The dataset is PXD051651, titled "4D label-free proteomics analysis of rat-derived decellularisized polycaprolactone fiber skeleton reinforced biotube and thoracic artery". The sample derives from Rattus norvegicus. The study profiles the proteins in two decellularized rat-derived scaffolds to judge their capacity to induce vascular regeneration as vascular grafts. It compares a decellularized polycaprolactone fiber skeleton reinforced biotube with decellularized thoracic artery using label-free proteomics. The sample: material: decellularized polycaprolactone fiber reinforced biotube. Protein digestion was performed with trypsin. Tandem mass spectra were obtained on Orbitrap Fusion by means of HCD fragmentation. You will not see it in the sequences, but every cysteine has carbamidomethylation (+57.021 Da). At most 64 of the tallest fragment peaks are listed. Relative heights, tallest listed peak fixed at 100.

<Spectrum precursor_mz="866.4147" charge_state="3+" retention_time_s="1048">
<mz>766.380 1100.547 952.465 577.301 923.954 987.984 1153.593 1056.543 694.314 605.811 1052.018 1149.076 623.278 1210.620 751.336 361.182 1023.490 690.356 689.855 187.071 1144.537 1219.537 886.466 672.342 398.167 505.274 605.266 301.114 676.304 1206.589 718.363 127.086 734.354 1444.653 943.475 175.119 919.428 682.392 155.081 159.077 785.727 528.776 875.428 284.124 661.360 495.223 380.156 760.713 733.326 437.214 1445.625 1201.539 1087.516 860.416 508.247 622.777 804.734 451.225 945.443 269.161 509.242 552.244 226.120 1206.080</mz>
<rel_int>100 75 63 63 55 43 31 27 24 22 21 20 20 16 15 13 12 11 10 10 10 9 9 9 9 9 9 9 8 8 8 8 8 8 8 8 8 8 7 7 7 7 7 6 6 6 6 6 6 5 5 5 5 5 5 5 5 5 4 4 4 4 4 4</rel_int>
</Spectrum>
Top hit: unknown
Observed mass: 2596.222 Da